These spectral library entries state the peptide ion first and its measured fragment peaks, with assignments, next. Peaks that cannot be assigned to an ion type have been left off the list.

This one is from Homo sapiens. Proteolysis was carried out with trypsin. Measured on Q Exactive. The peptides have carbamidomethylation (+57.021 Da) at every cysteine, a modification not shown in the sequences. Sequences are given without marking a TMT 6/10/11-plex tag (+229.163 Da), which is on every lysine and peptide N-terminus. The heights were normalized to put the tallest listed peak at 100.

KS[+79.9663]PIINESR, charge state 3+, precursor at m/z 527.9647
- 112.087=9 imm. R-17
- 158.092=17 y1-17
- 175.119=39 y1
- 230.170=100 intact tag
- 245.124=10 y2-17
- 262.150=56 y2
- 294.217=20 b1^2
- 328.728=82 b2-98^2
- 377.716=7 b2^2
- 433.796=12 b4-98^2
- 488.211=5 y4-17
- 495.304=20 precursor-98^3
- 505.236=9 y4
- 547.357=6 b6-98^2
- 618.320=10 y5
- 731.404=5 y6
- 828.455=41 y7
- 897.477=7 y8-98
- 1191.681=6 b6
Confidence in the match: 99%

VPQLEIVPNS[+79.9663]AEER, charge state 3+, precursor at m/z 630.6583
- 158.092=7 y1-17
- 175.118=28 y1
- 197.127=6 VP internal
- 212.102=12 PN internal
- 215.138=6 LE-28 internal
- 226.117=21 PQ internal
- 230.169=54 intact tag
- 243.133=10 LE internal
- 301.242=22 a1
- 304.160=20 y2
- 329.237=92 b1
- 339.202=7 PQL internal
- 426.291=7 b2
- 433.203=5 y3
- 468.244=8 PQLE internal
- 504.241=7 y4
- 526.356=10 a3
- 554.347=86 b3
- 573.261=21 y5-98
- 667.434=31 b4
- 687.303=24 y6-98
- 768.478=9 a5
- 784.355=68 y7-98
- 796.474=100 b5
- 881.563=6 a6
- 883.422=11 y8-98
- 909.554=13 b6
Confidence in the match: 99%

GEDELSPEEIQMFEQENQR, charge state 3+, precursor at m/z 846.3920
- 120.081=36 imm. F
- 158.092=18 y1-17
- 175.119=94 y1
- 199.108=63 PE-28 internal
- 227.102=78 PE internal
- 230.170=52 intact tag
- 303.179=15 y2
- 314.134=12 SPE internal
- 356.145=45 PEE internal
- 417.220=24 y3
- 443.178=17 SPEE internal
- 529.238=14 y4-17
- 531.261=94 b3
- 546.264=17 y4
- 660.300=99 b4
- 674.323=38 y5
- 745.392=21 a5
- 773.387=52 b5
- 832.425=24 a6
- 842.411=49 b6-18
- 860.417=100 b6
- 950.434=36 y7
- 1081.474=43 y8
- 1086.516=23 b8
- 1215.557=43 b9
Confidence in the match: 99%

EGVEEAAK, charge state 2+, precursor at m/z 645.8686
- 230.169=100 intact tag
- 259.091=3 EE internal
- 331.217=20 a1
- 359.212=29 b1
- 376.274=42 y1
- 388.238=4 a2
- 416.233=26 b2
- 447.312=20 y2
- 487.307=21 a3
- 515.301=22 b3
- 518.348=27 y3
- 629.381=3 y4-18
- 636.860=5 precursor-18^2
- 745.389=13 a5
- 758.423=3 y5-18
- 773.384=35 b5
- 776.432=14 y5
- 816.427=7 a6
- 844.423=26 b6
- 875.501=3 y6
- 887.463=3 a7
- 915.456=15 b7
- 932.522=17 y7
Confidence in the match: 99%

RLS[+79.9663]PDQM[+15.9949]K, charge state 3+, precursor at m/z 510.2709
- 193.639=72 b1^2
- 230.170=93 intact tag
- 284.691=100 b3-98^2
- 333.217=12 b4-98^2
- 376.275=67 y1
- 386.271=15 b1
- 390.731=76 b5-98^2
- 439.719=13 b5^2
- 454.758=8 b6-98^2
- 459.311=38 y2-64
- 482.327=8 b2-17
- 568.376=21 b3-98
- 587.370=34 y3-64
- 702.393=10 y4-64
- 780.454=7 b5-98
- 799.449=18 y5-64
Confidence in the match: 99%